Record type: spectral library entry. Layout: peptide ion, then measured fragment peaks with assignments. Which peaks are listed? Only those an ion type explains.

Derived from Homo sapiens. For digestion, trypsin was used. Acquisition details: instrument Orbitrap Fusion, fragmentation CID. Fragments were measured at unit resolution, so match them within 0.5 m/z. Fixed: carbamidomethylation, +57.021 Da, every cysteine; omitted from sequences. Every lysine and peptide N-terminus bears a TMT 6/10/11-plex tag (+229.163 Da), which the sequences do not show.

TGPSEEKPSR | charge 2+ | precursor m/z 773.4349
m/z = 388.3 | height = 4 | ann = b2
m/z = 701.4 | height = 15 | ann = b5
m/z = 702.5 | height = 5 | ann = b5 13C
m/z = 716.5 | height = 14 | ann = y4
m/z = 764.5 | height = 100 | ann = prec-H2O^2
m/z = 830.5 | height = 12 | ann = b6
m/z = 1158.8 | height = 5 | ann = y8
m/z = 1215.6 | height = 5 | ann = y9
Certainty: 95%